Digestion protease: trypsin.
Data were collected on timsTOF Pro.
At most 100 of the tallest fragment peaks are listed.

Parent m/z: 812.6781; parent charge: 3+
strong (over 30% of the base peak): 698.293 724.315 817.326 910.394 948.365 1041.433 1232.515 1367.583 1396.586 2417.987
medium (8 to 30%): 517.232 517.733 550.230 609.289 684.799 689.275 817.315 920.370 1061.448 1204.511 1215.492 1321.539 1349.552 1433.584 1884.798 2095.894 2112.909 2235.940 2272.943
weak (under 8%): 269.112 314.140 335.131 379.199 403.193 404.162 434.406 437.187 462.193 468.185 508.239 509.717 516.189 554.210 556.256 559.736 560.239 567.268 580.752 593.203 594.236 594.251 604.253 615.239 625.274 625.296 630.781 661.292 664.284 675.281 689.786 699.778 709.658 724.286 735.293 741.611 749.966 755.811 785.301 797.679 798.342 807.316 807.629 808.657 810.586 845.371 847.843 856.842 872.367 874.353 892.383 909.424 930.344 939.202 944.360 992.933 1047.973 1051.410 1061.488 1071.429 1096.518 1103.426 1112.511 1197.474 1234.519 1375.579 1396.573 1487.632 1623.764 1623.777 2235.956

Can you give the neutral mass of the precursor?
2435.012 Da. Working: subtract the proton mass 1.00728 from the m/z, then multiply by 3.

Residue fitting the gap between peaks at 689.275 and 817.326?
A difference of 128.051 is observed; it matches glutamine (Q), residue mass 128.059.

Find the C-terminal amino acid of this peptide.
K (lysine).

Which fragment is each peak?
379.199 -> y3; 508.239 -> y4; 609.289 -> y5; 724.315 -> y6; 910.394 -> y7; 1041.433 -> y8; 1884.798 -> y15; 2112.909 -> y17; 2272.943 -> y18; 689.275 -> b5; 817.326 -> b6; 948.365 -> b7; 1061.448 -> b8; 559.736 -> b9^2; 1232.515 -> b10; 698.293 -> b11^2; 856.842 -> b13^2; 892.383 -> y7-18; 594.236 -> y9-17^2; 2095.894 -> y17-17; 1215.492 -> b10-17; 689.786 -> b11-17^2; 847.843 -> b13-18^2; 1071.429 -> b17-17^2; 920.370 -> a7; 1204.511 -> a10; 335.131 -> internal GNY; 560.239 -> b9^2 M+1

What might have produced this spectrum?
- YC[+57.0215]EVHQMIGNYMWDTETMK, probability 99%

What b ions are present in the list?
b5, b6, b7, b8, b9, b10, b11 and b13.

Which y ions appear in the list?
y3, y4, y5, y6, y7, y8, y15, y17 and y18.

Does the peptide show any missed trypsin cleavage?
No, none.